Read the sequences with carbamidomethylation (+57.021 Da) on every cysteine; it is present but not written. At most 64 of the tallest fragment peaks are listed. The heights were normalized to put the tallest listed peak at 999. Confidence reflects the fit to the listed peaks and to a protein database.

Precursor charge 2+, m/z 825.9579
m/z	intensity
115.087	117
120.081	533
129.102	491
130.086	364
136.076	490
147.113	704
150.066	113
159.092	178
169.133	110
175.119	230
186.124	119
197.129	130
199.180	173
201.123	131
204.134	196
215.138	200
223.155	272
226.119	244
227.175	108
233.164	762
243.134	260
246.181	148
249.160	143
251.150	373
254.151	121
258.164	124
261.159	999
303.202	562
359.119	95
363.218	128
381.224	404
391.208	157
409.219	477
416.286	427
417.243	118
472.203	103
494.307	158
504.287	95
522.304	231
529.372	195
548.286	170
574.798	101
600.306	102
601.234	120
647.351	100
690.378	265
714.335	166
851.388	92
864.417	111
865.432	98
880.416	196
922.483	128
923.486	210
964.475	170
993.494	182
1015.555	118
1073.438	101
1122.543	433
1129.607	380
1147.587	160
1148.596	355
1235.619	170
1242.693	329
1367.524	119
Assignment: GTLHLNDELEILGVK, almost certain
Chemical formula: C73H123N19O24
Precursor mass error: +1.5 ppm
Explained intensity: 44%
Neutral mass: 1649.901 Da
Order taken from the database: G1-L3, N6-E8
Ion assignments: y1-H2O 129.102, y1-NH3 130.086, y1 147.113, y2 246.181, b3-H2O 254.151, y3 303.202, internal-NDE 359.119, a4 381.224, b4-H2O 391.208, b4 409.219, y4 416.286, internal-LNDE 472.203, a5 494.307, b5-H2O 504.287, b5 522.304, y5 529.372, y12²⁺ 690.378, b8 880.416, b9 993.494, b10 1122.543, y10 1129.607, b11 1235.619, y11 1242.693

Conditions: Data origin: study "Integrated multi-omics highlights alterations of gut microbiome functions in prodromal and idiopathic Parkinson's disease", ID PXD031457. Sample details: organism: human gut metagenome; material: feces. Proteins were cut into peptides with trypsin. The experiment used Q Exactive HF as its mass spectrometer.